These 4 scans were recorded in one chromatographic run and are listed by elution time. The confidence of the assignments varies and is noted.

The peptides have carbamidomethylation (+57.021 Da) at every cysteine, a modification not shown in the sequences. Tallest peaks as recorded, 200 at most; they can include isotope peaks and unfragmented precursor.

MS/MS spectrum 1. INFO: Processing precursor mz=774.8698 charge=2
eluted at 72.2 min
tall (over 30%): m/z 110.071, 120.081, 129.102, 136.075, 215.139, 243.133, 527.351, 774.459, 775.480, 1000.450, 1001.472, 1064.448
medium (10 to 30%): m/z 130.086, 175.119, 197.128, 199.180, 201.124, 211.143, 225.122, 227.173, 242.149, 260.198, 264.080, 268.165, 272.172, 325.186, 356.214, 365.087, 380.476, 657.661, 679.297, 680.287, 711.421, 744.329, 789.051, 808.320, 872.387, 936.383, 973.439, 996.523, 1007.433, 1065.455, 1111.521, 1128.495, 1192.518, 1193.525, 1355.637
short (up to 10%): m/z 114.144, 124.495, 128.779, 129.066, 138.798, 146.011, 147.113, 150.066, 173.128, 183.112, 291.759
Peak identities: 215.139: a2, 1000.450: y9-64, 243.133: b2, 1064.448: y9, 1128.495: b10-17, 1007.433: y8, 1065.455: y9 13C, 272.172: y2, 679.297: y5, 175.119: y1, 1192.518: y10, 872.387: y7-64, 1193.525: y10 13C, 936.383: y7, 808.320: y6, 356.214: b3, 744.329: y6-64, 225.122: b2-18
Putative peptide: ELLQGAQEM[+15.9949]EMPR as its M+1 isotope
Posterior probability: 0.50
Other contenders: ELLQGAQEMEM[+15.9949]PR as its M+1 isotope (confidence 0.40)
Positional isomers that this scan does not fully resolve.

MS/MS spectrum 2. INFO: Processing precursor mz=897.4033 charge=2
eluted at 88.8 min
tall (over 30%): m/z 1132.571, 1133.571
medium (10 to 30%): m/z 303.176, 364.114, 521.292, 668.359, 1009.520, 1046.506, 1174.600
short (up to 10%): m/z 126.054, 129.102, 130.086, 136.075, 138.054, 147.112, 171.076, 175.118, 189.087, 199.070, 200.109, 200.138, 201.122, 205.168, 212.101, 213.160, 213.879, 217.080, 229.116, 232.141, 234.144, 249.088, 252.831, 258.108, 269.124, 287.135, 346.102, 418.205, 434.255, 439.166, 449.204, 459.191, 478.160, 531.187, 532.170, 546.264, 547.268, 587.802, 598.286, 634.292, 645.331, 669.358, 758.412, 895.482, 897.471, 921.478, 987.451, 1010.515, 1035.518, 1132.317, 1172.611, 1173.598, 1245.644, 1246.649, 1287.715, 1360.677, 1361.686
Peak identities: 668.359: y6, 521.292: y5, 1009.520: y9, 129.102: y1-18, 217.080: b2, 234.144: y2, 136.075: imm. Y, 1172.611: y10, 434.255: y4, 147.112: y1, 895.482: y8, 669.358: y6 13C, 189.087: a2, 258.108: internal EAG, 199.070: b2-18, 130.086: y1-17
Putative peptide: SEAGEM[+15.9949]YNNIFSTVSK as its M+1 isotope
Posterior probability: 0.95
Other contenders: n/a
Mods: oxidation on M6; Bonds covered: 9 of 15; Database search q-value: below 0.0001

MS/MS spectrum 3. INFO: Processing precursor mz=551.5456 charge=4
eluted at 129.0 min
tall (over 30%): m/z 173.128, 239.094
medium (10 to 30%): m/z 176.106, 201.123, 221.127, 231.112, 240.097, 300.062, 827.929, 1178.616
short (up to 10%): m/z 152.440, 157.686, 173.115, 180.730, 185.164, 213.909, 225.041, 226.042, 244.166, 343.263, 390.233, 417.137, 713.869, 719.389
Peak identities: 173.128: a2, 201.123: b2, 827.929: y14^2, 1178.616: y10, 713.869: y12^2, 719.389: y6, 390.233: y3
Putative peptide: SLFTVLDTFKETTDTIKDK as its M+1 isotope
Posterior probability: 0.90
Other contenders: n/a
Mods: none; Bonds covered: 6 of 18; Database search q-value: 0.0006; Source protein: MICOS complex subunit (MEDL_54355, A0A8S3UHE8)

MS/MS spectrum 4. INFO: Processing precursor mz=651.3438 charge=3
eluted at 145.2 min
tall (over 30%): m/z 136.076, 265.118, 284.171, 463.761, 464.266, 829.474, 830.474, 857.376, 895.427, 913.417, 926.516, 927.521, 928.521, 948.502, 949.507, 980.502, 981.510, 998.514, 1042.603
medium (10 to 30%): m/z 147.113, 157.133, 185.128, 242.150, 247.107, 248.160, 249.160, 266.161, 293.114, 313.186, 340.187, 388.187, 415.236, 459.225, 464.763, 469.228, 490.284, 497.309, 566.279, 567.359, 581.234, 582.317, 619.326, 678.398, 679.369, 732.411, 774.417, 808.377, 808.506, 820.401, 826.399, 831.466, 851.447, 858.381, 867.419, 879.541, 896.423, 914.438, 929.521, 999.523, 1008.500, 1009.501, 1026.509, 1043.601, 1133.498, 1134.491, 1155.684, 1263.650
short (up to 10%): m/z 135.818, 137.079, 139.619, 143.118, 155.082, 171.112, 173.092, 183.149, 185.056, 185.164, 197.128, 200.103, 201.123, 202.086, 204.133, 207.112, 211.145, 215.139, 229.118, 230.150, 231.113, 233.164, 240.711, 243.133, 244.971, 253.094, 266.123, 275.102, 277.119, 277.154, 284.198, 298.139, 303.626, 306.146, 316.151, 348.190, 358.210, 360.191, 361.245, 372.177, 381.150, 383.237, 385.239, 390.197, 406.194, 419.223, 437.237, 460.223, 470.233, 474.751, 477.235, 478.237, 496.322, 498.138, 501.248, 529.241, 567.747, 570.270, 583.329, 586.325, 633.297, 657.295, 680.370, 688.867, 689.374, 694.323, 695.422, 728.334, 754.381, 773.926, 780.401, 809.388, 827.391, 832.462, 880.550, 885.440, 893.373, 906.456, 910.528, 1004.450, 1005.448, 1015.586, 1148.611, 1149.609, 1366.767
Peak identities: 136.076: imm. Y, 829.474: y7, 926.516: y8, 265.118: a2, 463.761: y8^2, 927.521: y8 13C, 830.474: y7 13C, 895.427: b8-18, 998.514: a9, 928.521: y8 13C2, 464.266: y8^2 13C, 913.417: b8, 1026.509: b9, 249.160: internal YI-28, 248.160: y2, 469.228: internal PLEE, 1008.500: b9-18, 999.523: a9 13C, 826.399: b7, 896.423: b8-18 13C, 566.279: internal PPLEE, 340.187: internal PLE, 388.187: b3-18, 808.377: b7-18, 147.113: y1, 185.128: internal IA, 415.236: y7^2, 464.763: y8^2 13C2, 1263.650: y11, 679.369: internal PPLEEI, 293.114: b2, 619.326: y5, 1009.501: b9-18 13C, 459.225: b4-18, 157.133: internal IA-28, 490.284: y4, 732.411: y6, 929.521: y8 13C3, 361.245: y3, 348.190: internal YIA, 470.233: internal PLEE 13C, 773.926: y14^2, 688.867: y12^2, 437.237: internal PPLE, 689.374: y12^2 13C, 266.123: a2 13C, 275.102: b2-18, 171.112: internal AV, 372.177: internal LEE, 406.194: b3, 183.149: internal LP-28, 143.118: internal AV-28, 243.133: internal LE, 137.079: imm. Y 13C, 284.198: internal IAV, 215.139: internal IT, 211.145: internal LP, 201.123: internal SL, 680.370: internal PPLEEI 13C, 477.235: b4, 197.128: internal IT-18, 230.150: y2-18, 277.154: internal YI
Putative peptide: EYIAVLDSLPPLEEITK and a sodium ion in place of a proton (+21.982 Da), position not fixed by the fragments
Posterior probability: 0.90
Other contenders: n/a
Source protein: ATPeF0D (MEDL_6716, A0A8S3Q7P2)

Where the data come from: The sample material stems from Mytilus edulis. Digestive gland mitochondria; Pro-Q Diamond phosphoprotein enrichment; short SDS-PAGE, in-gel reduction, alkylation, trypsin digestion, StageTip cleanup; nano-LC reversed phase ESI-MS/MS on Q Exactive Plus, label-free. Digestion was done with trypsin.